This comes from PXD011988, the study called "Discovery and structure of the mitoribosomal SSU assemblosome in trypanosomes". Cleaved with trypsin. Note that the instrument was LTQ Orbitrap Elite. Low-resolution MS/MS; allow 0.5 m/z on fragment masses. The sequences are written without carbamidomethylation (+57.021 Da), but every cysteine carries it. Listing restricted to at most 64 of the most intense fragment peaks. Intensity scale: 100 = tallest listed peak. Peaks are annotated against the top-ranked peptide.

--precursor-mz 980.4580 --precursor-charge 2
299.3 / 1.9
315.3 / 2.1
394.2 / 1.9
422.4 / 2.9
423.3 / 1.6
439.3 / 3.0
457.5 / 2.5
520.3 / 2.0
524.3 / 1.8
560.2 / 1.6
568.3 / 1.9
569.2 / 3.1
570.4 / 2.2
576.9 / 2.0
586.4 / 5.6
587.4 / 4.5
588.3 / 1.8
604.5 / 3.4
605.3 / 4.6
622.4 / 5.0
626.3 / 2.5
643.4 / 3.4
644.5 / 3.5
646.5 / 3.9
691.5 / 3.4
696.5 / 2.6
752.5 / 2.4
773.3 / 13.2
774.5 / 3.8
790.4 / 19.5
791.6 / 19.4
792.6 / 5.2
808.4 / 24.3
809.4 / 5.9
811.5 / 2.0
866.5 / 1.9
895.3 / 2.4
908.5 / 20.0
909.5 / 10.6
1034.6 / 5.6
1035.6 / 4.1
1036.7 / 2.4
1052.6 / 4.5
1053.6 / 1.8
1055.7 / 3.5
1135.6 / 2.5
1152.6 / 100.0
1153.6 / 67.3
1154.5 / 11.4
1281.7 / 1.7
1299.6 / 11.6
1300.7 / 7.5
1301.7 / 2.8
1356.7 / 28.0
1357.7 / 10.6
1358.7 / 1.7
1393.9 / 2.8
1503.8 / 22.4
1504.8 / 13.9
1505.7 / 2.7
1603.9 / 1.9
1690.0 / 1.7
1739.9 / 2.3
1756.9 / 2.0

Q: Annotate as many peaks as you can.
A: {"y(6)": 696.5, "y(8)": 908.5, "y(9)": 1055.7, "y(10)": 1152.6, "y(11)": 1299.6, "y(12)": 1356.7, "y(13)": 1503.8, "y(13)++": 752.5, "b(5)": 457.5, "b(6)": 604.5, "b(8)": 808.4, "b(10)": 1052.6, "b(13)": 1393.9, "b(16)": 1756.9, "y(3)-H2O": 315.3, "y(10)-NH3": 1135.6, "y(11)-H2O": 1281.7, "b(5)-H2O": 439.3, "b(6)-H2O": 586.4, "b(7)-H2O": 643.4, "b(7)-NH3": 644.5, "b(8)-H2O": 790.4, "b(10)-H2O": 1034.6, "b(16)-NH3": 1739.9, "b(8) isotope": 809.4, "y(8) isotope": 909.5, "b(10) isotope": 1053.6, "y(10) isotope": 1153.6, "y(11) isotope": 1300.7, "y(12) isotope": 1357.7, "y(13) isotope": 1504.8}

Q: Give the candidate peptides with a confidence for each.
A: GNVSVFGFPFPDESFEGK - 99%

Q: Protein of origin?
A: Peptidyl-prolyl cis-trans isomerase (Tb07.28B13.640, Q57WF8), residues 104 to 121.

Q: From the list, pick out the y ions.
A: y6, y8, y9, y10, y11, y12 and y13.

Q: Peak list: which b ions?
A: b5, b6, b8, b10, b13 and b16.

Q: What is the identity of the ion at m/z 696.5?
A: The ion y(6) accounts for m/z 696.5: the last 6 residues (ESFEGK), charge 1+.